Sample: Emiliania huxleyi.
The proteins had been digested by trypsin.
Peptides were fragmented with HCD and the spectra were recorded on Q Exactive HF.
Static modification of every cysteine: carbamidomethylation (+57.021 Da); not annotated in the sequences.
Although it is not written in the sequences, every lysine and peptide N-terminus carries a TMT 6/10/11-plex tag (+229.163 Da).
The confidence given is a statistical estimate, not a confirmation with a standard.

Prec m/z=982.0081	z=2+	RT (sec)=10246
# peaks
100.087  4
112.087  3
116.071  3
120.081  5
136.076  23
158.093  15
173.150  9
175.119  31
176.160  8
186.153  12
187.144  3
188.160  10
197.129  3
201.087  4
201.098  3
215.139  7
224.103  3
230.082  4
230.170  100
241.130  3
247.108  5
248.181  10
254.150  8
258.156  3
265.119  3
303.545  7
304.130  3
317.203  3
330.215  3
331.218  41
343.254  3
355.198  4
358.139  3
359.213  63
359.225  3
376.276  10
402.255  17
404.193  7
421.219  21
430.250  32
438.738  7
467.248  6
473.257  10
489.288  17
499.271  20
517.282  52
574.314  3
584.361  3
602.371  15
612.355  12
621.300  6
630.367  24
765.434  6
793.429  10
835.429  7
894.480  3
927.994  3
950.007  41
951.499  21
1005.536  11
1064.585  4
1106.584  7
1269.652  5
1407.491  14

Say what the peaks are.
y1 = 175.12, b1 = 359.21, b2 = 430.25, b3 = 517.28, b4 = 630.37, b5 = 793.43, b6 = 894.48, b7 = 951.50, b8 = 1064.59, y1-NH3 = 158.09, y2-CH4SO = 258.16, y3-CH4SO = 421.22, y5-CH4SO = 621.30, y7-CH4SO = 835.43, y9-CH4SO = 1005.54, y10-CH4SO = 1106.58, y11-CH4SO = 1269.65, b3-H2O = 499.27, b4-H2O = 612.36, a1 = 331.22, a2 = 402.26, a3 = 489.29, a4 = 602.37, a5 = 765.43, precursor-CH4SO^2+ = 950.01, int. IT-CO = 187.14, int. IT-H2O = 197.13, int. AE = 201.09, int. IT = 215.14, int. YT-H2O = 247.11, int. YT = 265.12, Imm-R-NH3 = 112.09, Imm-Y = 136.08, whole tag = 230.17

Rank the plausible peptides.
EASIYTGITLAEYM[Oxidation]R (99%)

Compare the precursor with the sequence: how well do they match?
The calculated m/z equals 982.0058; accordingly, the error equals +2.3 ppm.

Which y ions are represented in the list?
y1.

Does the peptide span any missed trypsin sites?
Missed cleavages: none.